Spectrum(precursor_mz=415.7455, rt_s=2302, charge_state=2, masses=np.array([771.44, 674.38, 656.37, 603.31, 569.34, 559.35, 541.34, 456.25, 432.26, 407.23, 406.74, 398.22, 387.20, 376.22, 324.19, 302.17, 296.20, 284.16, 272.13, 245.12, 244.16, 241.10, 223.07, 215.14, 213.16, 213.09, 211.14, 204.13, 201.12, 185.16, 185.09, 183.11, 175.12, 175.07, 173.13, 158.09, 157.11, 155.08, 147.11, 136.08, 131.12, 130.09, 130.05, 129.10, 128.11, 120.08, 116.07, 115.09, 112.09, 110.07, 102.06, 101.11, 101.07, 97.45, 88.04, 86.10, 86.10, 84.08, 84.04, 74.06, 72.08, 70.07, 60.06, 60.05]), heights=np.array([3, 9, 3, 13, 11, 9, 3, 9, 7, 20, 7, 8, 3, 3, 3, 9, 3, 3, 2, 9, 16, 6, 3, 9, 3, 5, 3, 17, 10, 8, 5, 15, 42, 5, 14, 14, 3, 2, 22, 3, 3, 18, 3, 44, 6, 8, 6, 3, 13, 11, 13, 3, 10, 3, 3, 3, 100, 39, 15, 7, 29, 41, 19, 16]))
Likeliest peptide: RDALLSR
Estimated probability: 99%
Elemental formula: C34H63N13O11
Theoretical neutral mass: 829.4770 Da
Mass error: -0.7 ppm
Share of listed intensity explained: 36%
Backbone bonds with an ion: 5 of 6
From protein: Spectrin alpha chain, non-erythrocytic 1 (Sptan1, P16546)
Position in protein: 548-554
Organism: Mus musculus
Observed mass: 829.476 Da
Order not fixed by the main ion series: A3-L4
Fragment ions: y1 (175.12); y5 (559.35); y6 (674.38); b2 (272.13); b4 (456.25); b5 (569.34); b6 (656.37); y1-H2O (157.11); y1-NH3 (158.09); y2-NH3 (245.12); y5-H2O (541.34); p-H2O^2 (406.74); p-NH3^2 (407.23); imm. S (60.05); imm. L/I (86.10); imm. D (88.04); imm. R-NH3 (112.09)

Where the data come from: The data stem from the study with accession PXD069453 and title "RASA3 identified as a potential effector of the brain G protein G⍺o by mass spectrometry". The specimen is from Mus musculus. Proteins were cut into peptides with trypsin. Instrument: Q Exactive Plus (fragmentation by HCD).